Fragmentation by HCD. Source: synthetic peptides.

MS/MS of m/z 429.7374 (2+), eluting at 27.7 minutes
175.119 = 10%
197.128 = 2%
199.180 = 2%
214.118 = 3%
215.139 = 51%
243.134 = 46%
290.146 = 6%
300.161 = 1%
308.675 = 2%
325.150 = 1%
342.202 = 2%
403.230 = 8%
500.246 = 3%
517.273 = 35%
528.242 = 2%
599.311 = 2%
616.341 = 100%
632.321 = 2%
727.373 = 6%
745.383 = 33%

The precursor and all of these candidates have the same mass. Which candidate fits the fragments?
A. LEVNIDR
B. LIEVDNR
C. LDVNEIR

A = LEVNIDR.

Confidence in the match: 0.99
Ions assigned: y5 616.341; a2 215.139; b2 243.134; y4 517.273; y6 745.383; y1 175.119; y3 403.230; y6-H2O 727.373; y2 290.146; y4-NH3 500.246; int VN 214.118; y5-NH3 599.311; y5++ 308.675; b3 342.202; y5-NH3++ 300.161